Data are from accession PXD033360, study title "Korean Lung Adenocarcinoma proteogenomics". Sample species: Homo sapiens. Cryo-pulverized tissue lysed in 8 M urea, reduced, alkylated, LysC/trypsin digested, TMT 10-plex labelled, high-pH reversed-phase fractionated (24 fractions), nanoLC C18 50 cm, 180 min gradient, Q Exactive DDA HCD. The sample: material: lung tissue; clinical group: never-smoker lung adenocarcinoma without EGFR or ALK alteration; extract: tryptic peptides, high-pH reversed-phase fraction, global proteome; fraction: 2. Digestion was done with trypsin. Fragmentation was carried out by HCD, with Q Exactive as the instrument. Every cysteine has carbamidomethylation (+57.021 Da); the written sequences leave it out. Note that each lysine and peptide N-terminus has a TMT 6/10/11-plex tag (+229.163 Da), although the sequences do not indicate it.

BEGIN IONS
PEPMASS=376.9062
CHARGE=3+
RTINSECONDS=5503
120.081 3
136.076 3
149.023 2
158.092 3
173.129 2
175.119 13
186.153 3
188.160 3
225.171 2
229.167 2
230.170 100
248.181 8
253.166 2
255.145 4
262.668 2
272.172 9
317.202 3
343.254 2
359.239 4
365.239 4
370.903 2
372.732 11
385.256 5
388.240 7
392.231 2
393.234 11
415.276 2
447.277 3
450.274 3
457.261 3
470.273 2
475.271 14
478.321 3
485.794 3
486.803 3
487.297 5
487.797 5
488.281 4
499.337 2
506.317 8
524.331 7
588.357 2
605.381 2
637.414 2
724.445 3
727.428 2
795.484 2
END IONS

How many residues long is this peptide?
Length: 8 residues.

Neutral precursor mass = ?
The m/z less the proton mass (1.00728), all multiplied by 3, is 1127.697 Da.

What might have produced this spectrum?
SASIRIPR
Confidence: secure

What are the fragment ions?
230.170 is tag ion, 475.271 is b_3, 175.119 is y_1, 372.732 is b_5²⁺, 272.172 is y_2, 524.331 is y_4-NH3, 388.240 is b_2, 385.256 is y_3, 255.145 is y_2-NH3, 317.202 is b_1, 158.092 is y_1-NH3, 457.261 is b_3-H2O, 724.445 is y_6-NH3, 447.277 is a_3, 727.428 is b_5-NH3, 637.414 is y_5-NH3, 795.484 is y_7-NH3, 370.903 is precursor-H2O³⁺, 588.357 is b_4, 262.668 is y_4-NH3²⁺

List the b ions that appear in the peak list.
b1, b2, b3, b4 and b5.

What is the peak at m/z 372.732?
The ion observed at m/z 372.732 is b_5²⁺. It represents the first 5 residues (SASIR), charge 2+.